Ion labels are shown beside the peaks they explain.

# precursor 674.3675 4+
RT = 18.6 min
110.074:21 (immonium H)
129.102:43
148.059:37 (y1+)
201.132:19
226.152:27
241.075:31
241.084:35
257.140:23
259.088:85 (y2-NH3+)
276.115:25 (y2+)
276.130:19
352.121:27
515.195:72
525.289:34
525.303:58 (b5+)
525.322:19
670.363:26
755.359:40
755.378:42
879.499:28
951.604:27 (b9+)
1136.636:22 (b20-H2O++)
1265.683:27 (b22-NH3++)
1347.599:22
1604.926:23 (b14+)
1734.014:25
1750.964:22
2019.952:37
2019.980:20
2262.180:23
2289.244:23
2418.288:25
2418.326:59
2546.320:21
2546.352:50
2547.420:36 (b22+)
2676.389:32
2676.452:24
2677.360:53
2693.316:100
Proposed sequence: LPKADKKAVIQHFQEKVESLEQE
P(correct): 60%
Alternative assignments: other [40%]

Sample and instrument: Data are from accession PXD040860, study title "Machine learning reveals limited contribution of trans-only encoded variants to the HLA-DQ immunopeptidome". Derived from Homo sapiens. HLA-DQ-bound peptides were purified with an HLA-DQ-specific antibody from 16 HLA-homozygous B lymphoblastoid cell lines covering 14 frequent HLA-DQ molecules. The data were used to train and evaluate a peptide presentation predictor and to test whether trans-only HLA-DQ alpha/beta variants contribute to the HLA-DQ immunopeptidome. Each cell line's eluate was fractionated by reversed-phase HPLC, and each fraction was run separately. Sample details: run type: fraction series; strain: IHW09084; material: HLA-homozygous B lymphoblastoid cells; medium: RPMI with 15% fetal bovine serum and sodium pyruvate; extract: HLA-DQ-bound peptides (SPVL3 antibody affinity eluate); fraction: RP-HPLC fraction 22. The analysis was done without digesting the sample with a protease. Acquired on TripleTOF 5600.